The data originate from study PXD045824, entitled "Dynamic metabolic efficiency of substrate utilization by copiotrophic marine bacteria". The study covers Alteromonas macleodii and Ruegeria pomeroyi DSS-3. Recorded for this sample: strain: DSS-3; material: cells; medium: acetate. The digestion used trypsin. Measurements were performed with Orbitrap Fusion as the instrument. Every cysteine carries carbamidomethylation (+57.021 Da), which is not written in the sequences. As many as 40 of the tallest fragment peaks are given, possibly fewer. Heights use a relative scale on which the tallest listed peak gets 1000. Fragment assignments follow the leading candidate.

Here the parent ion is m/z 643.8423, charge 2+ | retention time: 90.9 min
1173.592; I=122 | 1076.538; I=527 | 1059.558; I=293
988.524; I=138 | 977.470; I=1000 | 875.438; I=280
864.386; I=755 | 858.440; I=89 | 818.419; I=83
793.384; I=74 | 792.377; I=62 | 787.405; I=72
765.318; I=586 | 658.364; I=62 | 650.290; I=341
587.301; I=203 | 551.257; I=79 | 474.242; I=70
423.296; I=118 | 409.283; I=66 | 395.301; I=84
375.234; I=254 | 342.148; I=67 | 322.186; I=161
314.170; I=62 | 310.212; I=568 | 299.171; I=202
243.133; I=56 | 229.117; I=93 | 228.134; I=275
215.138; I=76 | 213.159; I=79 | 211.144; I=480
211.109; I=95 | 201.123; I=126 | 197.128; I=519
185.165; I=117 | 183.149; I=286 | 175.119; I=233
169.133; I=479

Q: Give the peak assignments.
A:
y1 175.119
y3 375.234
y5 650.290
y6 765.318
y7 864.386
y8 977.470
y9 1076.538
y10 1173.592
y10²⁺ 587.301
b2 211.144
b3 310.212
b4 423.296
a2 183.149
a4 395.301
internal-PV-CO 169.133
internal-VL-CO 185.165
internal-PV 197.128
internal-SL 201.123
internal-VL 213.159
internal-PVLV 409.283

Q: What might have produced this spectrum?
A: LPVLVDCDSLR, probability 99%